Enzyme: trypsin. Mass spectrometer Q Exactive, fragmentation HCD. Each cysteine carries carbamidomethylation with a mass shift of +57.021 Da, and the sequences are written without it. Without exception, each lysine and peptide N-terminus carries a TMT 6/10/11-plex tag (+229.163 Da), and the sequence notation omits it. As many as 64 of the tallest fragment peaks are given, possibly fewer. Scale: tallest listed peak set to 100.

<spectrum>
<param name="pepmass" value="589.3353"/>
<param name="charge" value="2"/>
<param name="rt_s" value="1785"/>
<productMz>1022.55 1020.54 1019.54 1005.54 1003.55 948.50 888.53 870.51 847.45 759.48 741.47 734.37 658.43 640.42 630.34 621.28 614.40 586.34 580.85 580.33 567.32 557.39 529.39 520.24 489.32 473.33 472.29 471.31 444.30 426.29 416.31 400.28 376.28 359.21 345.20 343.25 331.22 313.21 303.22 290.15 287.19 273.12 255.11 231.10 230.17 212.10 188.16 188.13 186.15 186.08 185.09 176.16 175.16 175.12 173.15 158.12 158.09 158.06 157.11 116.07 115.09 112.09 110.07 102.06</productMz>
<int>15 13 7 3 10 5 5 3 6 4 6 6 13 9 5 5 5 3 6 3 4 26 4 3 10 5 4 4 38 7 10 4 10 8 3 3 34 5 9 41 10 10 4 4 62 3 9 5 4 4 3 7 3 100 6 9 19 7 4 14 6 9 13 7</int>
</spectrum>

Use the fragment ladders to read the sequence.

Precursor m/z = 589.3353, charge = 2+, neutral mass = 1176.656 Da.

y series | from C-terminus | start H2O + H+ (19.018):
y1 175.12: +156.10 = R
y2 290.15: +115.03 = D
y4 520.24: +230.09 = a gap consistent with E + T, or M + V
y5 621.28: +101.04 = T
y6 734.37: +113.09 = L/I
y7 847.45: +113.08 = L/I
Interval from the last y ion to the full peptide (MH+): 330.21 = T with the terminal +229.16

b ladder, starting at 1.007 for a proton, read from the N-terminus:
b1 331.22: +330.21 = T with the terminal +229.16
b2 444.30: +113.08 = L/I
b3 557.39: +113.09 = L/I
b4 658.43: +101.04 = T
b5 759.48: +101.05 = T
b6 888.53: +129.05 = E
b7 1003.55: +115.02 = D
What remains between the final b ion and the whole peptide (MH+, less water)? 156.10 = R

Assigned peptide TILTTEDR, theoretical mass 1176.655 Da. Telling L from I takes more than these masses.

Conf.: 99%
Fragment annotation:
imm E	102.06
imm R-NH3	112.09
y1-H2O+	157.11
y1-NH3+	158.09
y1+	175.12
cleaved tag	230.17
internal TE	231.10
y2-NH3+	273.12
y2+	290.15
a1+	303.22
b1+	331.22
a2+	416.31
b2-H2O+	426.29
b2+	444.30
y4+	520.24
a3+	529.39
b3+	557.39
precursor-H2O++	580.33
y5+	621.28
b4-H2O+	640.42
b4+	658.43
y6+	734.37
b5-H2O+	741.47
b5+	759.48
y7+	847.45
b6-H2O+	870.51
b6+	888.53
b7+	1003.55